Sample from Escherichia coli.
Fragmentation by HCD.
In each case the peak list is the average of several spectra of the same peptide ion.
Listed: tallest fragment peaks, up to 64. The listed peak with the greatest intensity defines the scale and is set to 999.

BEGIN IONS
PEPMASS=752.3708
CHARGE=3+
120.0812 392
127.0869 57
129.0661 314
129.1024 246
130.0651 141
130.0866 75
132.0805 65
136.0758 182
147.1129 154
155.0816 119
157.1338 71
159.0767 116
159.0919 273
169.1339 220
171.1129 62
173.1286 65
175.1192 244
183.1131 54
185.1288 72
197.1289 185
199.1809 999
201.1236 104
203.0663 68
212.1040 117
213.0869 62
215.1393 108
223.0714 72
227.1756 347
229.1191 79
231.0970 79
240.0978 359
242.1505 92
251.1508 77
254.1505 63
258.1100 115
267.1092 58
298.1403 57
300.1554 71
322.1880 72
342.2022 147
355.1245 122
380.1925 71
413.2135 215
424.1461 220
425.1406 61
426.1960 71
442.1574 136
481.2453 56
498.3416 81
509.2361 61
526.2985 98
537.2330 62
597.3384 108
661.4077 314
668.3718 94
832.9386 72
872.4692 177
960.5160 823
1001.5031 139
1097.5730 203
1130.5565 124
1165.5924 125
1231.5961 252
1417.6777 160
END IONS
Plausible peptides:
#1 LIDAN[Deamidated]GGPVWTEEGFAALHEK 99%
Modified residues: deamidation on N5
Formula: C102H151N25O33
Matched intensity: 44%
Backbone bonds with an ion: 12 of 20
Organism: Escherichia coli
Order taken from the database: A4-V9, G14-F15, H19-E20
Explained peaks: 147.11 [y1 +K] | 413.21 [y3 +HE] | 526.30 [y4 +L] | 597.34 [y5 +A] | 668.37 [y6 +A] | 872.47 [y8 +GF] | 1001.50 [y9 +E] | 1130.56 [y10 +E] | 1231.60 [y11 +T] | 1417.68 [y12 +W] | 227.18 [b2 +LI] | 342.20 [b3 +D] | 129.10 [y1-H2O] | 130.09 [y1-NH3] | 199.18 [a2] | 212.10 [internal-GGP] | 254.15 [internal-GPV] | 300.16 [internal-IDA] | 322.19 [internal-ALH] | 380.19 [internal-LHE] | 120.08 [F immonium] | 159.09 [W immonium]